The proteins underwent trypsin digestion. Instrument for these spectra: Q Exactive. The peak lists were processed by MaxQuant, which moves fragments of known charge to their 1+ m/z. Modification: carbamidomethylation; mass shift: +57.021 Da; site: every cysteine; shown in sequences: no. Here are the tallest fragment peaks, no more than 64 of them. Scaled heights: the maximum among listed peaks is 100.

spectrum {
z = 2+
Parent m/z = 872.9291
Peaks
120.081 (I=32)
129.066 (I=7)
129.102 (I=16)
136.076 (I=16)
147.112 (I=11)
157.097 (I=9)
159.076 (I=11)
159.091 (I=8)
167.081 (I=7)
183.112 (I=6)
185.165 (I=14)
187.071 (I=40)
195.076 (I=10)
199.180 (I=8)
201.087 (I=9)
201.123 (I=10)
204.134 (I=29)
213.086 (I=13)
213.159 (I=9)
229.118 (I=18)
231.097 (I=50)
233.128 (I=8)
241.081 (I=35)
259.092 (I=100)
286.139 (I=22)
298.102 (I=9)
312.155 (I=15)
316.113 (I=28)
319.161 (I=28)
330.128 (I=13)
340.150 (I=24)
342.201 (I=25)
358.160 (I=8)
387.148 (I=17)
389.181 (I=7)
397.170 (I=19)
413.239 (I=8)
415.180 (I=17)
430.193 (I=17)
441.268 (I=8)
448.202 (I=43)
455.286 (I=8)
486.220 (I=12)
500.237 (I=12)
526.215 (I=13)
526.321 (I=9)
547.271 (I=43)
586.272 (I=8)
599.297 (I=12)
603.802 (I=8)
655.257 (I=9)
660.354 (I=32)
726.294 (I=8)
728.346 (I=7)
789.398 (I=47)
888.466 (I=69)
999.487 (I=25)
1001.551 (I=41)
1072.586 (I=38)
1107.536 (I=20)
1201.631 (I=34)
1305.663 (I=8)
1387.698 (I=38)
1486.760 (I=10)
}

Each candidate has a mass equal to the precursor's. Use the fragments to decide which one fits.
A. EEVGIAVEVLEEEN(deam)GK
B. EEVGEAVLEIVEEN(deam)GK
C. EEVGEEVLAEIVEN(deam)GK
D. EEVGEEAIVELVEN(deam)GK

Option D. Number of matched b and y ions: 10 for A, 11 for B, 14 for C and 16 for D.

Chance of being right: 0.99
Fragment matches: 147.112 is y1, 204.134 is y2, 319.161 is y3, 448.202 is y4, 547.271 is y5, 660.354 is y6, 789.398 is y7, 888.466 is y8, 1001.551 is y9, 1072.586 is y10, 1201.631 is y11, 1387.698 is y13, 1486.760 is y14, 259.092 is b2, 358.160 is b3, 415.180 is b4, 129.102 is y1-H2O, 430.193 is y4-H2O, 241.081 is b2-H2O, 340.150 is b3-H2O, 397.170 is b4-H2O, 526.215 is b5-H2O, 655.257 is b6-H2O, 726.294 is b7-H2O, 231.097 is a2, 157.097 is int VG, 159.076 is int GE-CO, 185.165 is int IV-CO, 187.071 is int GE, 201.087 is int EA, 201.123 is int EV-CO, 213.159 is int IV, 229.118 is int EV, 286.139 is int EVG, 298.102 is int GEE-H2O, 316.113 is int GEE, 330.128 is int EEA, 342.201 is int IVE, 387.148 is int GEEA, 413.239 is int EAIV, 441.268 is int VELV, 455.286 is int IVEL